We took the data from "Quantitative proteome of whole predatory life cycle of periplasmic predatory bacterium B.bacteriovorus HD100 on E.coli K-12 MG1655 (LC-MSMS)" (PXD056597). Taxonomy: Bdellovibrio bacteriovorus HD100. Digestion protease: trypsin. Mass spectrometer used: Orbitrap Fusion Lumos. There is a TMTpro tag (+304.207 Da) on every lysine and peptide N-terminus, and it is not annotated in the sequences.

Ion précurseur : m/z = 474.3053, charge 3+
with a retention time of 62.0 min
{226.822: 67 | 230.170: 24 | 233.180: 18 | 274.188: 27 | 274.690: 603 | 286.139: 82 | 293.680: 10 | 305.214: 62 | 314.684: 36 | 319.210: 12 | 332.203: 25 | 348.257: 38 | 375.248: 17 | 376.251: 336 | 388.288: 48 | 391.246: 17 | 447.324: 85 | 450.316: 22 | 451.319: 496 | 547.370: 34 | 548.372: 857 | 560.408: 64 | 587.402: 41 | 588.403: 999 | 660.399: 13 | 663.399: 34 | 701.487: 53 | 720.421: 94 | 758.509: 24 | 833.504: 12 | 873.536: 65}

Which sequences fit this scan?
AVIIGDPK
Confidence: very strong, 99%

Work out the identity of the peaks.
588.403 is b3+, 548.372 is y2+, 274.690 is y2++, 451.319 is y1+, 376.251 is b1+, 720.421 is y4+, 447.324 is a2+, 286.139 is internal-IGD, 873.536 is b6+, 560.408 is a3+, 305.214 is intact tag, 701.487 is b4+, 348.257 is a1+, 663.399 is y3+, 332.203 is y3++, 758.509 is b5+, 833.504 is y5+

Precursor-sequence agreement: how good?
Theory gives m/z 474.3055; the error is then -0.4 ppm.

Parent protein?
Leucine dehydrogenase (Bd2028, Q6MLI1), residues 87 to 94.

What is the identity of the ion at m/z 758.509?
The m/z 758.509 peak is b5+, meaning the first 5 residues (AVIIG), charge 1+.